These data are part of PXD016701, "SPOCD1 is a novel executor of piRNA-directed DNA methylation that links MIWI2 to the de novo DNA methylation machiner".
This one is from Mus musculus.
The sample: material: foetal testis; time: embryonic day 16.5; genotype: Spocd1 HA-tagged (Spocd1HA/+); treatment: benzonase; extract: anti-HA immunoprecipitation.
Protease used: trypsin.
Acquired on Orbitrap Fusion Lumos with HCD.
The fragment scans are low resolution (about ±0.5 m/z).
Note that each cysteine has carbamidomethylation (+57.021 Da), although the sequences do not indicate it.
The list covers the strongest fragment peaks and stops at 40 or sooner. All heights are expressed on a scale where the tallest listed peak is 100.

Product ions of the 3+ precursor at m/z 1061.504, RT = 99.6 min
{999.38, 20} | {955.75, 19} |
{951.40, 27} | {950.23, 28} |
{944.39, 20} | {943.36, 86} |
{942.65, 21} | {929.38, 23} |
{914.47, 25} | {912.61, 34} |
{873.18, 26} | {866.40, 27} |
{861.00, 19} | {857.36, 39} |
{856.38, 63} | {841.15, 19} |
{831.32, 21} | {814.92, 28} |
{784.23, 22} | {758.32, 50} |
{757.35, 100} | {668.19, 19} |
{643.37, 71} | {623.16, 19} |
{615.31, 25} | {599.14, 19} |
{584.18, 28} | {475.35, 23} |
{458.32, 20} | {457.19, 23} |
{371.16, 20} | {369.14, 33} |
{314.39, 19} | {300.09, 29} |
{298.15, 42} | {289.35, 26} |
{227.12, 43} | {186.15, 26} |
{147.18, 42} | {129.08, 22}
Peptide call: NVKLEEEDEEDEPEAAALDLSVNPASVGGR (90%)
Modified residues: none; Chemical formula: C132H212N36O55; Calculated mass: 3181.4899 Da; Bond coverage: 9 of 29; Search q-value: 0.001; Species: Mus musculus
Fragment ions:
| m/z | ion |
|---|---|
| 186.15 | a(2) |
| 289.35 | y(3) |
| 371.16 | y(4)-17 |
| 457.19 | y(5)-18 |
| 475.35 | y(5) |
| 584.18 | b(5) |
| 643.37 | y(7) |
| 757.35 | y(8) |
| 758.32 | y(8) iso1 |
| 856.38 | y(9) |
| 857.36 | y(9) iso1 |
| 914.47 | b(16)(2+) |
| 929.38 | a(8) |
| 943.36 | y(10) |
| 944.39 | y(10) iso1 |
| 950.23 | b(17)(2+) |